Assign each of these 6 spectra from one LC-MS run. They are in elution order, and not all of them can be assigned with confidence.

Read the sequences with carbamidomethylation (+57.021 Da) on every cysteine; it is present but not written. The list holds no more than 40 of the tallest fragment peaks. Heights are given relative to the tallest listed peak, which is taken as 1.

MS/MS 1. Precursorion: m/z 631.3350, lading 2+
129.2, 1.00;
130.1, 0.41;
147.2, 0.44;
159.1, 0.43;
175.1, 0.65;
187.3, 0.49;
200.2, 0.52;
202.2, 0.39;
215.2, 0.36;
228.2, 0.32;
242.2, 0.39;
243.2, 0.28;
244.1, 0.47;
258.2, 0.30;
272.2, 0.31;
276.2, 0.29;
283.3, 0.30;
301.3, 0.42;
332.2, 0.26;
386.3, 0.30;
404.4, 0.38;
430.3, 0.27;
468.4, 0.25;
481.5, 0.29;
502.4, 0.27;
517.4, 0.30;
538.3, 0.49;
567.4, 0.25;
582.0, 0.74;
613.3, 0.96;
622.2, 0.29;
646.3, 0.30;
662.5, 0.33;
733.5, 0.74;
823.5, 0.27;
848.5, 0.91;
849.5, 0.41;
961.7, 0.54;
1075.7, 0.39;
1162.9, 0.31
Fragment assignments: 129.2 y_1-H2O | 848.5 y_7 | 733.5 y_6 | 582.0 y_10²⁺ | 961.7 y_8 | 187.3 b_2 | 538.3 y_9²⁺ | 147.2 y_1 | 159.1 a_2 | 301.3 b_3 | 849.5 y_7 M+1 | 1075.7 y_9 | 404.4 y_3 | 1162.9 y_10 | 646.3 y_5 | 517.4 y_4 | 258.2 y_2-H2O | 283.3 b_3-H2O | 276.2 y_2 | 622.2 precursor-H2O²⁺ | 481.5 y_8²⁺
Possible peptides:
1. VSNLDSELKEK - 0.99
Matched intensity: 57% | Observed mass: 1260.655 Da

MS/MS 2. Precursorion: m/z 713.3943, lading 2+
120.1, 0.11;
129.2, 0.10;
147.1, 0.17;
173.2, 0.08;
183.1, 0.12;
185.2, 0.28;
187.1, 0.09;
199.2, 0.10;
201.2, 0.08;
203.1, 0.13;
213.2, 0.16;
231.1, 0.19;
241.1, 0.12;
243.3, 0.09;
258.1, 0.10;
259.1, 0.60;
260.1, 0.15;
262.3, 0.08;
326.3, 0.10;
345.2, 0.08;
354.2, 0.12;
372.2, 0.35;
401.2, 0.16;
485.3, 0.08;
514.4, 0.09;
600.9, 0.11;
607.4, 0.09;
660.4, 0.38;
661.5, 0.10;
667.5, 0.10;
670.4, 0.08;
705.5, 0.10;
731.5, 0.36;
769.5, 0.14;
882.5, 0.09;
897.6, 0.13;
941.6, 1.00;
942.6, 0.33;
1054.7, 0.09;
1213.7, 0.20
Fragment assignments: 185.2 a_2 | 1213.7 y_10 | 147.1 y_1 | 213.2 b_2 | 769.5 y_6 | 129.2 y_1-H2O | 243.3 y_2-NH3 | 882.5 y_7 | 607.4 y_10²⁺ | 670.4 y_5
Possible peptides:
1. LVSDEIVCHLIK - 0.99
Matched intensity: 20% | Observed mass: 1424.774 Da

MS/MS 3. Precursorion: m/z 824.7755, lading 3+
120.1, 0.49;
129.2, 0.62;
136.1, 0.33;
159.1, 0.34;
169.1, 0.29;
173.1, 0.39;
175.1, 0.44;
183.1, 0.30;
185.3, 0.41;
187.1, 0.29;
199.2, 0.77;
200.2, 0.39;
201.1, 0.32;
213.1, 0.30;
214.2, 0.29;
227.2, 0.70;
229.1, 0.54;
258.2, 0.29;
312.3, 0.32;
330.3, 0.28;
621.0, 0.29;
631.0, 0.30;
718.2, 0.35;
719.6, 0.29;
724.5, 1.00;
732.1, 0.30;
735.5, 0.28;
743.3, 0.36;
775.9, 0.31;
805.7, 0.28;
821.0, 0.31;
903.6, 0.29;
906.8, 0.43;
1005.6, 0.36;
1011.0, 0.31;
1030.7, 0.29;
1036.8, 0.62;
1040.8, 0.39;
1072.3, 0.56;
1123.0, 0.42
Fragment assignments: 724.5 y_6 | 1036.8 y_17²⁺ or b_18²⁺ | 1072.3 y_18²⁺ | 229.1 b_2 | 120.1 immonium F | 175.1 y_1 | 906.8 y_15²⁺ | 1123.0 y_19²⁺ | 732.1 y_12²⁺ | 258.2 y_4²⁺ | 805.7 y_13²⁺ | 330.3 b_3
Possible peptides:
1. NNTAM(ox)LTTFHEVNMKPIILLR - 0.90
Matched intensity: 36% | Observed mass: 2471.305 Da

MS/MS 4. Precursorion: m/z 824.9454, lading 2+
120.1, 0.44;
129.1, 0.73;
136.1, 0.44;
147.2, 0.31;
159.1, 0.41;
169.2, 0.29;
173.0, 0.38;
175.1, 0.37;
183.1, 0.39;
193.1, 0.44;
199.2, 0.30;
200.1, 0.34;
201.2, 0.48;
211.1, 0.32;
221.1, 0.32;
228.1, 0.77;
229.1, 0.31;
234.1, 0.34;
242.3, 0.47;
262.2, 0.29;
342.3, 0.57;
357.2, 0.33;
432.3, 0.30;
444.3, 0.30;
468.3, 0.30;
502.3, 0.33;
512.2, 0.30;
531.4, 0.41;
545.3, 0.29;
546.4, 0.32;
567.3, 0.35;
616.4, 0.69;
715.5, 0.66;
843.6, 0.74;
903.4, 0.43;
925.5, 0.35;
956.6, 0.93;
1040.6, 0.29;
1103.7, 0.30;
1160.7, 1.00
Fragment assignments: 1160.7 y_10 | 956.6 y_8 | 228.1 b_2 | 843.6 y_7 | 129.1 y_1-H2O | 616.4 y_5 | 715.5 y_6 | 342.3 b_3 | 242.3 y_2-H2O | 120.1 immonium F | 200.1 a_2 | 502.3 y_4 | 211.1 b_2-NH3 | 546.4 b_5 | 147.2 y_1 | 1103.7 y_9
Possible peptides:
1. INNFGFIQVNNQLK - 0.99
Matched intensity: 51% | Observed mass: 1647.876 Da

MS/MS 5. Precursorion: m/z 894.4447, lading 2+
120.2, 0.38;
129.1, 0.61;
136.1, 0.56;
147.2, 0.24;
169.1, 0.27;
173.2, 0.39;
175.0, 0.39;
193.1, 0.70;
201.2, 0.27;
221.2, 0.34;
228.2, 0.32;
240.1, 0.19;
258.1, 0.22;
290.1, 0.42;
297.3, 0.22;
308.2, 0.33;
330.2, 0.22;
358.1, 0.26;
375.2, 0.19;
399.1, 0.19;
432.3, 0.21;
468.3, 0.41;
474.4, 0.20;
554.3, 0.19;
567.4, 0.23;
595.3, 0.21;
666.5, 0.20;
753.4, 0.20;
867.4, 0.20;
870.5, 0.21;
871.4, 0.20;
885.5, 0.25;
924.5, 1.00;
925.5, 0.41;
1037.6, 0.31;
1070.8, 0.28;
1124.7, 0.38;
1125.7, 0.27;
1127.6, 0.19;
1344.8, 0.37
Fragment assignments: 129.1 y_1-H2O | 1344.8 y_13 | 885.5 precursor-H2O²⁺ | 147.2 y_1 | 258.1 y_2-H2O
Possible peptides:
1. QMAIDADLNAGLIGEEK - 0.60
Observed mass: 1786.875 Da

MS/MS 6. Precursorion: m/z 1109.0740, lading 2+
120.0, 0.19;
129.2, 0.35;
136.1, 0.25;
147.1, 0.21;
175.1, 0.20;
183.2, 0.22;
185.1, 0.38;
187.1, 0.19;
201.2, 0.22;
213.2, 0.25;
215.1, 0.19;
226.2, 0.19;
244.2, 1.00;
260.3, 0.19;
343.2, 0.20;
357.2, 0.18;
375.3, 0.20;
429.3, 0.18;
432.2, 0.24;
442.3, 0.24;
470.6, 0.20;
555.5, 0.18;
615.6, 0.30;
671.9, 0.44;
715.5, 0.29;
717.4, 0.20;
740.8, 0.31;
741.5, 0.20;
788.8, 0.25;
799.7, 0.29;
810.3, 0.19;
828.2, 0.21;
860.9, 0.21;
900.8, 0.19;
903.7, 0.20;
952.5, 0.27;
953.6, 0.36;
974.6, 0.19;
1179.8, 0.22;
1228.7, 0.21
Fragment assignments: 244.2 y_2 | 671.9 b_11²⁺ | 185.1 a_2 | 129.2 y_1-H2O | 715.5 b_12²⁺ | 952.5 b_8 | 213.2 b_2 | 136.1 immonium Y | 442.3 b_4 | 1179.8 b_10 | 147.1 y_1 | 343.2 y_3 | 226.2 y_2-H2O | 555.5 b_5
Possible peptides:
1. VITQLMHELNYSSVMQVPK - 0.99
Matched intensity: 44% | Observed mass: 2216.133 Da

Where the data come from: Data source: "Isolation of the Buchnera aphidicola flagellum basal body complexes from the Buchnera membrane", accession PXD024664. Taxonomy: Buchnera aphidicola str. APS (Acyrthosiphon pisum). Tests a procedure to isolate flagellum basal body complexes from the membrane of the aphid endosymbiont Buchnera aphidicola. Samples were taken at five successive purification steps (lysate, pH 10, first spin, third spin, final pellet) and analysed by proteomics to follow the enrichment of flagellum-related proteins. The sample: strain: APS (symbiont of Acyrthosiphon pisum); material: Buchnera cells isolated from pea aphids; host: Acyrthosiphon pisum line LSR1, 4th instar. Proteolysis: trypsin. Source instrument: Orbitrap Fusion. Fragment masses are of low resolution, good to about 0.5 m/z.